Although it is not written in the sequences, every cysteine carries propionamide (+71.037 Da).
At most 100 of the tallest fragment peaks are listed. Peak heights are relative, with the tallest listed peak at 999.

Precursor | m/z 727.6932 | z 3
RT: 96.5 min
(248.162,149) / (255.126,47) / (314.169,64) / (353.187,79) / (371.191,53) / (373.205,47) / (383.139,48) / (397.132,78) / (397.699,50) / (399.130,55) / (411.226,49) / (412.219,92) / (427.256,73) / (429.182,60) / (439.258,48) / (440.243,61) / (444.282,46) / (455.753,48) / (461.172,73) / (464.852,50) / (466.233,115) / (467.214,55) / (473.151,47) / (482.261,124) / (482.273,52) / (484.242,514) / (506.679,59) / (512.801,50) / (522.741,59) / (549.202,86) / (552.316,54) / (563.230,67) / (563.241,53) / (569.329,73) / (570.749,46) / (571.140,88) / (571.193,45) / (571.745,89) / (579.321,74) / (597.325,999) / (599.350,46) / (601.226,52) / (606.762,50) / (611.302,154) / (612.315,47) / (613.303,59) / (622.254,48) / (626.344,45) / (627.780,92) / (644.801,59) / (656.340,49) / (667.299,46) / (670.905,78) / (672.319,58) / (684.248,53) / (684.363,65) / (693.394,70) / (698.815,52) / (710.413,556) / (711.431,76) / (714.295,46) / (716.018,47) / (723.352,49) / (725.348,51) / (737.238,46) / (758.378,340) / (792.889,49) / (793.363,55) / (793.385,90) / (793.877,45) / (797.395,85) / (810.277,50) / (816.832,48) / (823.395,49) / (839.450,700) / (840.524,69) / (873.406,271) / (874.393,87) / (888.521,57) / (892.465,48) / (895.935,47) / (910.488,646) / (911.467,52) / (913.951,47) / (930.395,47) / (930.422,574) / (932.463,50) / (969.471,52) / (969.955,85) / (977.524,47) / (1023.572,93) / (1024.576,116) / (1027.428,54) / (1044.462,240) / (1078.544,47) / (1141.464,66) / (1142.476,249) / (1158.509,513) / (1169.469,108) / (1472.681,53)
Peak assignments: 248.162 = y2; 411.226 = y3; 482.261 = y4; 611.302 = y5; 758.378 = y6; 873.406 = y7; 930.422 = y8; 1044.462 = y9; 522.741 = y9²⁺; 1158.509 = y10; 792.889 = y14²⁺; 484.242 = b4; 597.325 = b5; 710.413 = b6; 839.450 = b7; 910.488 = b8; 1023.572 = b9; 1027.428 = y9-NH3; 1141.464 = y10-NH3; 570.749 = y10-H2O²⁺; 627.780 = y11-NH3²⁺; 969.471 = y17-NH3²⁺; 466.233 = b4-H2O; 467.214 = b4-NH3; 579.321 = b5-H2O; 693.394 = b6-NH3; 892.465 = b8-H2O; 569.329 = a5; 314.169 = int IEA; 371.191 = int EQL; 427.256 = int LIEA; 793.385 = y14²⁺+i; 1024.576 = b9+i
Plausible peptides:
1. (+26)-VTEQLIEAINNGDFEAYTK, 75%

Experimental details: Organism(s): Homo sapiens. Experimental condition: material: cerebral cortex; clinical group: Alzheimer disease; extract: sarkosyl-insoluble fraction. Cleavage enzyme: trypsin. The spectra were recorded on timsTOF Pro.